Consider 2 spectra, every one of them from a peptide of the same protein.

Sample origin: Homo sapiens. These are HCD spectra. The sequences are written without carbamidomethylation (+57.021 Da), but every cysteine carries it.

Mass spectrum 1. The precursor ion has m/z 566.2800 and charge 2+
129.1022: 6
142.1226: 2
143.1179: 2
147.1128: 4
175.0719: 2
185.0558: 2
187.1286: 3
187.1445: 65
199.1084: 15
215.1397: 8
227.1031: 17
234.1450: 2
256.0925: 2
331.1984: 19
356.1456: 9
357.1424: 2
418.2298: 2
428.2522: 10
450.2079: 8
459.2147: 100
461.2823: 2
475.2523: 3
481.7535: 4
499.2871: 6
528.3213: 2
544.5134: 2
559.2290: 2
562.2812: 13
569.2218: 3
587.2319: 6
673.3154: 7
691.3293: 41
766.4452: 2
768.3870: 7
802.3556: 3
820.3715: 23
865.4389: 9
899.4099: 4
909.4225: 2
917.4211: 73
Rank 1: TIPEESGSPSK (high, 99%)
Peak annotations:
129.1022: 6 <y1-H2O>
142.1226: 2 <none>
143.1179: 2 <none>
147.1128: 4 <y1>
175.0719: 2 <none>
185.0558: 2 <none>
187.1286: 3 <none>
187.1445: 65 <a2>
199.1084: 15 <internal PE-CO>
215.1397: 8 <b2>
227.1031: 17 <internal PE>
234.1450: 2 <y2>
256.0925: 2 <none>
331.1984: 19 <y3>
356.1456: 9 <internal PEE>
357.1424: 2 <none>
418.2298: 2 <y4>
428.2522: 10 <none>
450.2079: 8 <y9-H2O(2+)>
459.2147: 100 <y9(2+)>
461.2823: 2 <none>
475.2523: 3 <y5>
481.7535: 4 <none>
499.2871: 6 <none>
528.3213: 2 <none>
544.5134: 2 <none>
559.2290: 2 <none>
562.2812: 13 <y6>
569.2218: 3 <none>
587.2319: 6 <internal PEESGS>
673.3154: 7 <y7-H2O>
691.3293: 41 <y7>
766.4452: 2 <none>
768.3870: 7 <none>
802.3556: 3 <y8-H2O>
820.3715: 23 <y8>
865.4389: 9 <none>
899.4099: 4 <y9-H2O>
909.4225: 2 <none>
917.4211: 73 <y9>

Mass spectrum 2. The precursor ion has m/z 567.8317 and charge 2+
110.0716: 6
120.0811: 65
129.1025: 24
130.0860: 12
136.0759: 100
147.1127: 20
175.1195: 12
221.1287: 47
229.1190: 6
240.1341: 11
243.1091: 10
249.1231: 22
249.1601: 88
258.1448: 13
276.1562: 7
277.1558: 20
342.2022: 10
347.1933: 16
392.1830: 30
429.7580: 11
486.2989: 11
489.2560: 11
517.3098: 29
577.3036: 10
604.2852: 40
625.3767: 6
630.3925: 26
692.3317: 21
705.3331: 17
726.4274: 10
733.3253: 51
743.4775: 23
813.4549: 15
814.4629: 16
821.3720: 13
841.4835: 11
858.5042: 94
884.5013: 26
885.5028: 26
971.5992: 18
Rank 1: YLDLINQKK (high, 99%)
Peak annotations:
110.0716: 6 <none>
120.0811: 65 <none>
129.1025: 24 <y1-H2O>
130.0860: 12 <y1-NH3>
136.0759: 100 <imm(Y)>
147.1127: 20 <y1>
175.1195: 12 <none>
221.1287: 47 <none>
229.1190: 6 <internal LD>
240.1341: 11 <none>
243.1091: 10 <internal NQ>
249.1231: 22 <none>
249.1601: 88 <a2>
258.1448: 13 <none>
276.1562: 7 <none>
277.1558: 20 <b2>
342.2022: 10 <internal LDL>
347.1933: 16 <none>
392.1830: 30 <b3>
429.7580: 11 <y7(2+)>
486.2989: 11 <y8(2+)>
489.2560: 11 <none>
517.3098: 29 <y4>
577.3036: 10 <none>
604.2852: 40 <none>
625.3767: 6 <none>
630.3925: 26 <y5>
692.3317: 21 <none>
705.3331: 17 <none>
726.4274: 10 <none>
733.3253: 51 <none>
743.4775: 23 <y6>
813.4549: 15 <none>
814.4629: 16 <none>
821.3720: 13 <none>
841.4835: 11 <y7-NH3>
858.5042: 94 <y7>
884.5013: 26 <none>
885.5028: 26 <none>
971.5992: 18 <y8>

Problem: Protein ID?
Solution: Regulator of G-protein signaling 3 (RGS3, P49796).

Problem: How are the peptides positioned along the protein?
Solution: TIPEESGSPSK (489-499), YLDLINQKK (1185-1193).

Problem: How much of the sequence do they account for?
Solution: 20 of 1198 residues covered (2%).